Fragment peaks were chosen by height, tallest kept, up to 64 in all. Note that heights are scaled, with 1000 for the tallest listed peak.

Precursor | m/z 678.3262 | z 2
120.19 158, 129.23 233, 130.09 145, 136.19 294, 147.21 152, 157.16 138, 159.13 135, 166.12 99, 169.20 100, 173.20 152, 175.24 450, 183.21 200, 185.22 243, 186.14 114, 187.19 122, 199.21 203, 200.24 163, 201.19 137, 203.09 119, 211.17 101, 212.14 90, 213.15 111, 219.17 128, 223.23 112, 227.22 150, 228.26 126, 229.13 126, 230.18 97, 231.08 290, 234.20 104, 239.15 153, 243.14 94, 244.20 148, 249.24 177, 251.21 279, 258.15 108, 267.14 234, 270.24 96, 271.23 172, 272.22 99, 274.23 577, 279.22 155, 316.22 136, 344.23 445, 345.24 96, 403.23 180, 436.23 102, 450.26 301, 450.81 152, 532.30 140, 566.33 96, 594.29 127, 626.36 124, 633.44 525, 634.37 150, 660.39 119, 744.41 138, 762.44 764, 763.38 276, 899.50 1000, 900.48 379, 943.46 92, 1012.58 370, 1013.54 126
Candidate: DDILHETEEVR (99%)
Modifications: none; Calculated mass: 1354.6365 Da; Share of listed intensity explained: 52%; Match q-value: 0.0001; Protein match: Cytochrome b-c1 complex subunit 7 (551757, A0A7M7R9Q1); Location: 34-44; Neutral mass: 1354.638 Da; Residues whose order the peaks leave open: none
Fragment ions: 157.16 -> y1-H2O, 175.24 -> y1, 203.09 -> a2, 213.15 -> b2-H2O, 231.08 -> b2, 274.23 -> y2, 316.22 -> a3, 344.23 -> b3, 403.23 -> y3, 450.26 -> y7²⁺, 532.30 -> y4, 594.29 -> b5, 633.44 -> y5, 634.37 -> y5+i, 744.41 -> y6-H2O, 762.44 -> y6, 763.38 -> y6+i, 899.50 -> y7, 900.48 -> y7+i, 1012.58 -> y8, 1013.54 -> y8+i

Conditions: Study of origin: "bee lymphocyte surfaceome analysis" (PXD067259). Material from Apis mellifera was analysed. Cleavage enzyme: trypsin. The instrument was Orbitrap Exploris 240, and the fragmentation method was HCD. Fragment tolerance: 0.5 m/z.